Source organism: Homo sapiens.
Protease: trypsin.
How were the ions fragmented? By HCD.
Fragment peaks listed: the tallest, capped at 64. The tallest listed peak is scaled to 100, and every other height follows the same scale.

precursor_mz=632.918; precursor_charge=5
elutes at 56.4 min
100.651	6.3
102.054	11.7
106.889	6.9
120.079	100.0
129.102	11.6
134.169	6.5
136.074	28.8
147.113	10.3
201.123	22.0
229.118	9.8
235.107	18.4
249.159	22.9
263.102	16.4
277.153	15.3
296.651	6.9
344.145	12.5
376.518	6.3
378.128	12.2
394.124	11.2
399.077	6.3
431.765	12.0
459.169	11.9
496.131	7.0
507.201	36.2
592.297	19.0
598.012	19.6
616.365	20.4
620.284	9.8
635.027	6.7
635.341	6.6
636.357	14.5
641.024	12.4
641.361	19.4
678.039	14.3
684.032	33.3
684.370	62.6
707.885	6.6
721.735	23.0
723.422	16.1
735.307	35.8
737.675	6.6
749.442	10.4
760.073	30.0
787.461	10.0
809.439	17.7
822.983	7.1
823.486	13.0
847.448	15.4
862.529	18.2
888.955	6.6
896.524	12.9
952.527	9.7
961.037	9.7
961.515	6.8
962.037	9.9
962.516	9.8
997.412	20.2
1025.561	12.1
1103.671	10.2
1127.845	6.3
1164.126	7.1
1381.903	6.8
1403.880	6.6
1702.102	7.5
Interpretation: LYDDIDFDIEEFAKDVGAQILLHSHKK at M+1
Est. probability: 90%
Calculated mass: 3158.5924 Da
Taxon: Homo sapiens
Residues whose order the peaks leave open: L1-Y2, D15-V16, G17-A18, Q19-I20, H23-K26
Fragment assignments:
100.651	6.3 "unknown"
102.054	11.7 "imm(E)"
106.889	6.9 "unknown"
120.079	100.0 "imm(F)"
129.102	11.6 "y1-H2O+"
134.169	6.5 "unknown"
136.074	28.8 "imm(Y)"
147.113	10.3 "y1+"
201.123	22.0 "internal DI-CO"
229.118	9.8 "internal DI"
235.107	18.4 "internal DF-CO"
249.159	22.9 "a2+"
263.102	16.4 "internal DF"
277.153	15.3 "b2+"
296.651	6.9 "unknown"
344.145	12.5 "internal DDI"
376.518	6.3 "unknown"
378.128	12.2 "internal DFD"
394.124	11.2 "internal YDD"
399.077	6.3 "unknown"
431.765	12.0 "y7++"
459.169	11.9 "internal DDID"
496.131	7.0 "unknown"
507.201	36.2 "b4+"
592.297	19.0 "a5+"
598.012	19.6 "y16+++"
616.365	20.4 "y11++"
620.284	9.8 "b5+"
635.027	6.7 "unknown"
635.341	6.6 "unknown"
636.357	14.5 "y5+"
641.024	12.4 "y17+++"
641.361	19.4 "y17+++ 13C"
678.039	14.3 "unknown"
684.032	33.3 "y18+++"
684.370	62.6 "y18+++ 13C"
707.885	6.6 "unknown"
721.735	23.0 "y19+++"
723.422	16.1 "y13++"
735.307	35.8 "b6+"
737.675	6.6 "unknown"
749.442	10.4 "y6+"
760.073	30.0 "y20+++"
787.461	10.0 "y14++"
809.439	17.7 "unknown"
822.983	7.1 "y15++"
823.486	13.0 "y15++ 13C"
847.448	15.4 "y22+++"
862.529	18.2 "y7+"
888.955	6.6 "unknown"
896.524	12.9 "y16++"
952.527	9.7 "y17-NH3++"
961.037	9.7 "y17++"
961.515	6.8 "unknown"
962.037	9.9 "unknown"
962.516	9.8 "unknown"
997.412	20.2 "b8+"
1025.561	12.1 "y18++"
1103.671	10.2 "y9+"
1127.845	6.3 "unknown"
1164.126	7.1 "unknown"
1381.903	6.8 "unknown"
1403.880	6.6 "unknown"
1702.102	7.5 "unknown"